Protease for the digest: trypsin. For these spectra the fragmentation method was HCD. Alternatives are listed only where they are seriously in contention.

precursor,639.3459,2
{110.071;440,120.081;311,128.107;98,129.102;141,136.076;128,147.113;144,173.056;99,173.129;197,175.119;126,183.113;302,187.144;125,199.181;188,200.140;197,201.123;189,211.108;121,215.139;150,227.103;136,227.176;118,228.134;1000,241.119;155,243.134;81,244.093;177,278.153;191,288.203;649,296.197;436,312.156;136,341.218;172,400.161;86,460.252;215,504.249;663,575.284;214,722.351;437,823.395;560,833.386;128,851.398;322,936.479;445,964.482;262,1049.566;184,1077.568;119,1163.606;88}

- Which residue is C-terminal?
  Lysine (K)

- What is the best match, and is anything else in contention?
  VTLLEFAPEMK (confidence 0.99)

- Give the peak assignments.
  504.249 y4 | 722.351 y6 | 296.197 b3-H2O | 851.398 y7 | 120.081 immonium F | 183.113 b2-H2O | 964.482 y8 | 575.284 y5 | 173.129 a2 | 278.153 y2 | 201.123 b2 | 147.113 y1 | 129.102 y1-H2O | 833.386 y7-H2O | 1077.568 y9